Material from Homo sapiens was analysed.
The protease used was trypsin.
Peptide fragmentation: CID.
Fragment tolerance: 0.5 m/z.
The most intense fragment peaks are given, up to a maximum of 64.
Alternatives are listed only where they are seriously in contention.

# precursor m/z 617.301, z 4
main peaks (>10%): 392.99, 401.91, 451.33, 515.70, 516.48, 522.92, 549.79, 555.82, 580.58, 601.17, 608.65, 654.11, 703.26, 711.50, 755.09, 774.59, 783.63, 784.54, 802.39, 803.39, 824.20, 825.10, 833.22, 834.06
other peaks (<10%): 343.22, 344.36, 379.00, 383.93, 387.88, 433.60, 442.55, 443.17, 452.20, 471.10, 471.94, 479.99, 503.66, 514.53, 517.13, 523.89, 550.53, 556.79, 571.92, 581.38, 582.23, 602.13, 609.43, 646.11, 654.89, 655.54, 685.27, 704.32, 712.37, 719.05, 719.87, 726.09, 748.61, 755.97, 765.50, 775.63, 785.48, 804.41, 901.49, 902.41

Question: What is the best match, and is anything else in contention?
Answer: DRDDNSVVGSDFEPWTNK[TMT6plex]R
Posterior probability: 99%

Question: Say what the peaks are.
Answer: b7^2 401.91, b8^2 451.33, y12^3 555.82, y7^2 or b11^2 580.58, b12^2 or y8^2 654.11, b6-H2O 685.27, b6 703.26, b6 iso1 704.32, y9^2 711.50, y10^2 755.09, y11^2 783.63, b7 802.39, b7 iso1 803.39, y12^2 833.22, b8 901.49, b8 iso1 902.41

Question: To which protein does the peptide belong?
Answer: VPS35 endosomal protein-sorting factor-like (VPS35L, Q7Z3J2), residues 103 to 121.